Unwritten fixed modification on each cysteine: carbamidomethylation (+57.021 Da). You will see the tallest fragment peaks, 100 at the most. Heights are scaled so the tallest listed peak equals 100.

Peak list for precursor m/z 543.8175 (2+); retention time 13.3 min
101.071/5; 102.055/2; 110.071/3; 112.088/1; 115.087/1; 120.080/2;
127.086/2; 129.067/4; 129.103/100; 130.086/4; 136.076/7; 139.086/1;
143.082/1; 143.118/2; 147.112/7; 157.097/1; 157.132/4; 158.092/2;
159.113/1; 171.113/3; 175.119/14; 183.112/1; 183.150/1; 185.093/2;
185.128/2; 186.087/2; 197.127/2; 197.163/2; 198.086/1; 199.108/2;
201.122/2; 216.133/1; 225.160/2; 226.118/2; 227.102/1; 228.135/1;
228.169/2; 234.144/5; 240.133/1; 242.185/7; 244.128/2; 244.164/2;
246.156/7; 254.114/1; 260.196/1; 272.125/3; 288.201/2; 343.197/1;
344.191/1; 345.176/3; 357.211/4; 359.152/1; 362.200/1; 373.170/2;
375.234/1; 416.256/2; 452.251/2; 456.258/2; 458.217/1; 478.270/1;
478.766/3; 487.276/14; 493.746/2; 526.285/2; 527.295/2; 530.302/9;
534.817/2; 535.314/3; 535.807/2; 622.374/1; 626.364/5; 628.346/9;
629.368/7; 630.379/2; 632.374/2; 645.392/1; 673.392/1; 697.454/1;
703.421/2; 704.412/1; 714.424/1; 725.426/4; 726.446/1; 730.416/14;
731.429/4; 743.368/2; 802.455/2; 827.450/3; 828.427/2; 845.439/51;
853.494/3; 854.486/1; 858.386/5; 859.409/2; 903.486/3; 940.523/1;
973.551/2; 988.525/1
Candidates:
#1 LKDTVNQLR (prob. 99%)
Chemical formula: C46H83N15O15 | Mass error: +1.0 ppm | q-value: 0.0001 | Protein match: Syntaxin-71 (SYP71, Q9SF29) | Protein positions: 231-239 | Species: Arabidopsis thaliana | Precursor neutral mass: 1085.620 Da | Order taken from the database: none
Fragment ions: 845.439 -> y7+, 175.119 -> y1+, 730.416 -> y6+, 487.276 -> y8++, 530.302 -> y4+, 242.185 -> b2+, 629.368 -> y5+, 101.071 -> imm. Q, 357.211 -> b3+, 345.176 -> int KDT, 478.766 -> y8-NH3++, 973.551 -> y8+, 225.160 -> b2-NH3+, 158.092 -> y1-NH3+, 828.427 -> y7-NH3+, 534.817 -> precursor-H2O++, 288.201 -> y2+, 416.256 -> y3+, 112.088 -> imm. R-NH3, 478.270 -> y8-H2O++

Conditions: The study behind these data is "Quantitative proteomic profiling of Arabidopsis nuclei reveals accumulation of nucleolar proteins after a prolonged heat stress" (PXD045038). Source organism: Arabidopsis thaliana. Sample conditions: strain: Col-0; material: seedling nuclei; time: 15-day-old seedlings; medium: MS medium with 1% sucrose; extract: nuclear protein extract. Proteolysis was carried out with trypsin. Tandem mass spectra were obtained on Q Exactive Plus.